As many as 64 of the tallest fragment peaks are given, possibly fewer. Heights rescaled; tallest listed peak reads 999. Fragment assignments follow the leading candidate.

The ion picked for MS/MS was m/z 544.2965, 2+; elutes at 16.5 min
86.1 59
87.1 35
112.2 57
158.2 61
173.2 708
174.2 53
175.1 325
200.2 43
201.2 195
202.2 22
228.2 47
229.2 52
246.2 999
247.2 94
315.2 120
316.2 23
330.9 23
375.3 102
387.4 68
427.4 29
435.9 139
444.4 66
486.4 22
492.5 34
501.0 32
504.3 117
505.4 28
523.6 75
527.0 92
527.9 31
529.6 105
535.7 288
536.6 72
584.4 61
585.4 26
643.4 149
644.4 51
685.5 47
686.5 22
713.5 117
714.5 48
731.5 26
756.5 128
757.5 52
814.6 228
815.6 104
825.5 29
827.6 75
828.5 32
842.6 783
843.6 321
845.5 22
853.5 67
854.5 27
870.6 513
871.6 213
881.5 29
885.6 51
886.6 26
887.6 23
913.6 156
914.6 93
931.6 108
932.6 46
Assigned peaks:
246.2,y(2)
842.6,b(7)
173.2,a(2)
870.6,y(7)-NH3
175.1,y(1)
843.6,b(7) isotope
871.6,y(7)-NH3 isotope
201.2,b(2)
913.6,b(8)
643.4,y(5)-NH3
756.5,y(6)-NH3
315.2,b(3)
504.3,y(4)
713.5,b(6)
375.3,y(3)
914.6,b(8) isotope
387.4,y(6)^2+
444.4,y(7)^2+
158.2,y(1)-NH3
584.4,b(5)
86.1,Imm-L/I
757.5,y(6)-NH3 isotope
229.2,y(2)-NH3
885.6,a(8)
644.4,y(5)-NH3 isotope
714.5,b(6) isotope
228.2,y(2)-H2O
685.5,a(6)
501.0,y(8)^2+
825.5,b(7)-NH3
505.4,y(4) isotope
585.4,b(5) isotope
330.9,y(5)^2+
486.4,y(4)-H2O
ID: SINLREEAR
Estimated confidence: secure
Next best: none in contention
Mods: none
Formula: C44H78N16O16
Calculated monoisotopic mass: 1086.5782 Da
Source protein: Uncharacterized protein (TGME49_206480, A0A125YZ97)
Location: 92-100
Organism: Toxoplasma gondii
Measured neutral mass: 1086.578 Da

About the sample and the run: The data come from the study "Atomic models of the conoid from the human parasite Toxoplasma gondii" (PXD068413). Species: Toxoplasma gondii. Proteins were proteolysed with trypsin. Mass spectrometer used: Orbitrap Eclipse. Expect fragment mass errors of up to 0.5 m/z.